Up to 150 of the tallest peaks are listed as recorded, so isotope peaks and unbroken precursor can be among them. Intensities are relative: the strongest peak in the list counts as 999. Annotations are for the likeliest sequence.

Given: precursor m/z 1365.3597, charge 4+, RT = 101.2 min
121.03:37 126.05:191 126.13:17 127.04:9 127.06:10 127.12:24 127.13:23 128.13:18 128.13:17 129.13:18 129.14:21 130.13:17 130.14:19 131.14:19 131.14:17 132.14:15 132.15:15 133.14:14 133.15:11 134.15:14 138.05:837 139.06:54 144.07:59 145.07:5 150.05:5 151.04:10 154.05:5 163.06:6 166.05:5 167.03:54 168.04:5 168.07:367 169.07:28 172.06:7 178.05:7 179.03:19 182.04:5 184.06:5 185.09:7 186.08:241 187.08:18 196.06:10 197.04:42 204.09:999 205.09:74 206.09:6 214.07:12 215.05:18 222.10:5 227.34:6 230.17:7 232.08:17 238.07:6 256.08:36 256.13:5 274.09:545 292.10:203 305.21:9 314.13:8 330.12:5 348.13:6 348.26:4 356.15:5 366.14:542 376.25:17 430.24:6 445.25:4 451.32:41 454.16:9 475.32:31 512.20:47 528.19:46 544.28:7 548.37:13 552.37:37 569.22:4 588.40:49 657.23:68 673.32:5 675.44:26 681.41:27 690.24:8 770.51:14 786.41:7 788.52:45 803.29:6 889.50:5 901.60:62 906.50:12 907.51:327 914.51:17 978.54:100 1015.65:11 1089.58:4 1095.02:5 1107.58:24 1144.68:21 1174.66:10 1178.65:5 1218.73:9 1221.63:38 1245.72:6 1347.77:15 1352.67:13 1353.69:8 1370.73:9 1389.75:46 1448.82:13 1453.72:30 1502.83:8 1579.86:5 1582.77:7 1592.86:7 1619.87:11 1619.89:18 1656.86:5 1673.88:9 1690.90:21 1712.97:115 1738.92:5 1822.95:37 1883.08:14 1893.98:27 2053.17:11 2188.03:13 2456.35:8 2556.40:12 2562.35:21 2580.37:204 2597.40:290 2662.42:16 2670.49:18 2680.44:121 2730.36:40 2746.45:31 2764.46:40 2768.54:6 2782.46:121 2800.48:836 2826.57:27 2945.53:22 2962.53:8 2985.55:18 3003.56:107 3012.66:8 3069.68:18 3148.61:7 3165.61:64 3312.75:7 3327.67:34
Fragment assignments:
mz,ion
451.32,y1 +K[TMTpro]
552.37,y2 +T
681.41,y3 +E
907.51,y5 +PE
978.54,y6 +A
1107.58,y7 +E
1221.63,y8 +N
1352.67,y9 +M
1453.72,y10 +T
376.25,b1 +[TMTpro]-A
475.32,b2 +V
588.40,b3 +I
675.44,b4 +S
788.52,b5 +L
901.60,b6 +L
1015.65,b7 +N
1144.68,b8 +E
1619.87,b12
1690.90,b13 +A
770.51,b5-H2O
138.05,HexNAc fragment
144.07,HexNAc fragment
168.07,HexNAc-2H2O
186.08,HexNAc-H2O
204.09,HexNAc
274.09,NeuAc-H2O
292.10,NeuAc
366.14,HexHexNAc
528.19,Hex2HexNAc
657.23,HexHexNAcNeuAc
2597.40,Y0
2800.48,Y1
3003.56,Y2
3165.61,Y3
3327.67,Y4
356.15,int(PEE)
305.21,tag ion
126.13,tag reporter
127.12,tag reporter
127.13,tag reporter
128.13,tag reporter
128.13,tag reporter
129.13,tag reporter
129.14,tag reporter
130.13,tag reporter
130.14,tag reporter
131.14,tag reporter
131.14,tag reporter
132.14,tag reporter
132.15,tag reporter
133.14,tag reporter
133.15,tag reporter
134.15,tag reporter
139.06,HexNAc fragment isotope
145.07,HexNAc fragment isotope
169.07,HexNAc-2H2O isotope
187.08,HexNAc-H2O isotope
205.09,HexNAc isotope
206.09,HexNAc 2nd isotope
Proposed peptide: [TMTpro]-AVISLLNETMNEAPEETK[TMTpro] with an N-glycan of about 2861 Da, composition not settled, 0.90

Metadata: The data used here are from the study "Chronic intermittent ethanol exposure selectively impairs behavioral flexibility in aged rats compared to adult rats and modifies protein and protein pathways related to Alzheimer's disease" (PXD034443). The specimen is from Rattus norvegicus. Sample details: material: hippocampus; time: young adult (8 weeks old at start); tmt mix: ethanol gavage and water gavage rats; fraction: 19. Digestion enzyme: trypsin. The instrument in this experiment was Q Exactive HF.